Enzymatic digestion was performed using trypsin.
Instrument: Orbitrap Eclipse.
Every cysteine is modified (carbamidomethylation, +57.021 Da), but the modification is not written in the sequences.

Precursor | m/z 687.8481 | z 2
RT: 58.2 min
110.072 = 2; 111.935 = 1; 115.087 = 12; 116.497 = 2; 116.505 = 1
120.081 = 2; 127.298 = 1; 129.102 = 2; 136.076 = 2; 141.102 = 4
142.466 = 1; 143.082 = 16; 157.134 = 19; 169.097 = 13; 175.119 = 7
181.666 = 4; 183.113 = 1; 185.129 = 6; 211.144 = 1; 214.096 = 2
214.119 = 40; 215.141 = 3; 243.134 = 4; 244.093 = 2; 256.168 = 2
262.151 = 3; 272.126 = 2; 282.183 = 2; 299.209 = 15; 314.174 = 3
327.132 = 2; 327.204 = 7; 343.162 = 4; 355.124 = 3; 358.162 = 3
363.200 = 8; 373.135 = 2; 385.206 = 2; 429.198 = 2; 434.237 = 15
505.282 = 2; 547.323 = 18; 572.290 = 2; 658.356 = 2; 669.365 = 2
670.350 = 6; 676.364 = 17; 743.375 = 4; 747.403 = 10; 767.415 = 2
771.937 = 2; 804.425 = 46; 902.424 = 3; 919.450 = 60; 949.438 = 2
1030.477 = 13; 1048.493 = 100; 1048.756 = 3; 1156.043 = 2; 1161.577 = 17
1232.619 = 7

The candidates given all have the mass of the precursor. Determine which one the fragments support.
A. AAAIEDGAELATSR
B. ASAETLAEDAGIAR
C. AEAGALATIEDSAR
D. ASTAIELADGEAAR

AAAIEDGAELATSR, labeled A. Ion matches (b and y): 15 for A, 1 for B, 2 for C and 1 for D.

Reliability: confident, 99%
Fragment annotation: a2 115.09; b2 143.08; internal AI-CO 157.13; y1 175.12; internal AI 185.13; b3 214.12; internal IE-CO 215.14; internal IE 243.13; internal DGA 244.09; internal AAI 256.17; y2 262.15; a4 299.21; internal AIE 314.17; b4 327.20; internal IED 358.16; y3 363.20; internal EDGA 373.14; internal AAIE 385.21; internal AIED 429.20; y4 434.24; y5 547.32; y11-H2O 2+ 572.29; y6-H2O 658.36; y6 676.36; y7 747.40; y8 804.43; y9-NH3 902.42; y9 919.45; y10-H2O 1030.48; y10 1048.49; y11 1161.58; y12 1232.62